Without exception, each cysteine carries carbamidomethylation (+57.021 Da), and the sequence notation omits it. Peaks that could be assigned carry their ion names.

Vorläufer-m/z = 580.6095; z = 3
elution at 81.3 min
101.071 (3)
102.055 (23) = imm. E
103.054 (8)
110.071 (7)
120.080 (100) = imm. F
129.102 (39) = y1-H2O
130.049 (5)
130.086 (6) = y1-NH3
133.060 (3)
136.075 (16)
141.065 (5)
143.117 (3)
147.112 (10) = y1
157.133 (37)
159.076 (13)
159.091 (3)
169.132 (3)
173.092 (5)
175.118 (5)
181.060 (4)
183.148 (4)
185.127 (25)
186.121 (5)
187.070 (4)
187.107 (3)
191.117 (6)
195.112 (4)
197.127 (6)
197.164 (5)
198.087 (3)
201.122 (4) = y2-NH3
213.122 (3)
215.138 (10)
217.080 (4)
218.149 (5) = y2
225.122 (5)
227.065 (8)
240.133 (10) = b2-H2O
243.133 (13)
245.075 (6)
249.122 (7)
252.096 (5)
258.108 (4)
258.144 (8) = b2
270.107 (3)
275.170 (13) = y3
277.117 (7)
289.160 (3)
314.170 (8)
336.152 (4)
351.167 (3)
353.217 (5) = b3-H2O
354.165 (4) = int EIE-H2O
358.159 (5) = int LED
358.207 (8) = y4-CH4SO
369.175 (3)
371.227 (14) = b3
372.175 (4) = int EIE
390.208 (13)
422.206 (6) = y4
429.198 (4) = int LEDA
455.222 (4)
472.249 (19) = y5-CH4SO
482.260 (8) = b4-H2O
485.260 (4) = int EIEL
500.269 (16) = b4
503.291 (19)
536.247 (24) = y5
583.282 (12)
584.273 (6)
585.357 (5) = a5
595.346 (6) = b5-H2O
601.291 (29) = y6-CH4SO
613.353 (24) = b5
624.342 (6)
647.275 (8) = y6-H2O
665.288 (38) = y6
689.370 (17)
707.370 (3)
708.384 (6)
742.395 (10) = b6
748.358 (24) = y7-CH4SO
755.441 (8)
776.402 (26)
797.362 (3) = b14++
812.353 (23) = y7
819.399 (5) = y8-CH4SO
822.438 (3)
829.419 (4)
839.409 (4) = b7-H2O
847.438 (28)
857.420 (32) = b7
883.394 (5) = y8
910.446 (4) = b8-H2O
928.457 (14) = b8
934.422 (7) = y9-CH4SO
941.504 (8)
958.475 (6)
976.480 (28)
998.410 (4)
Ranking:
  KEIELEDAFENM[Oxidation]GAK 0.99
PTMs: oxidation on M12
Elemental formula: C74H118N18O28S
Theoretical neutral mass: 1738.8084 Da
Precursor mass error: -1.0 ppm
Bond coverage: 13 of 14
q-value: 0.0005
Measured neutral mass: 1738.807 Da
Specificity: one end was not made by the enzyme
Stretches of unproven order: K1-E2

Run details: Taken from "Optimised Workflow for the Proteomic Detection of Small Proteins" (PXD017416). The sample analysed here came from Bacillus subtilis subsp. subtilis str. 168. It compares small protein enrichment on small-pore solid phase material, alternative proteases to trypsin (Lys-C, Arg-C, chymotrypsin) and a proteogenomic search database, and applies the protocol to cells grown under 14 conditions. The sample: strain: 168 trp+; material: cells (intracellular proteins); extract: Lys-C digest; method: Q Exactive, HCD. Proteins were digested with trypsin. Frag. method: HCD.